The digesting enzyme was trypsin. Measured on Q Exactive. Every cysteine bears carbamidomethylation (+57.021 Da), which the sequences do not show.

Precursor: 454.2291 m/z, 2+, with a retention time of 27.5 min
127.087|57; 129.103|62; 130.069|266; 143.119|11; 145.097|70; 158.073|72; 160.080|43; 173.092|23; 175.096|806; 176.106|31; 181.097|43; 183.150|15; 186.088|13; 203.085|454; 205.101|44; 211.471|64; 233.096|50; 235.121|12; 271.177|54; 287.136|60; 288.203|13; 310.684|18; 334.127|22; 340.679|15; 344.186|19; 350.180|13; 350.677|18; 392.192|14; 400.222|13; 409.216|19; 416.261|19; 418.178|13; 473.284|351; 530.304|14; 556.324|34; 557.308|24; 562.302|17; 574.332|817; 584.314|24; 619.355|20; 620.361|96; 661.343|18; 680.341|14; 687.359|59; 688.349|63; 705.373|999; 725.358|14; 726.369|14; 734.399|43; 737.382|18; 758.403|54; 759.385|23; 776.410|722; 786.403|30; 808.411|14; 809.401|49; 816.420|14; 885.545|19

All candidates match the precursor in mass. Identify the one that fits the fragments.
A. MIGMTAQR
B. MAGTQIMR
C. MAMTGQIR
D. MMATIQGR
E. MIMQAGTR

Option C: MAMTGQIR. b and y ion matches: 1 for A, 3 for B, 8 for C, 4 for D and 1 for E.

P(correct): 99%
Peak assignments: 186.09 internal GQ | 203.09 b2 | 205.10 internal MT-CO | 233.10 internal MT | 271.18 y2-NH3 | 287.14 internal TGQ | 288.20 y2 | 334.13 b3 | 344.19 y6-H2O^2 | 400.22 internal TGQI | 416.26 y3 | 418.18 internal MTGQ | 473.28 y4 | 556.32 y5-H2O | 557.31 y5-NH3 | 574.33 y5 | 687.36 y6-H2O | 688.35 y6-NH3 | 705.37 y6 | 758.40 y7-H2O | 759.39 y7-NH3 | 776.41 y7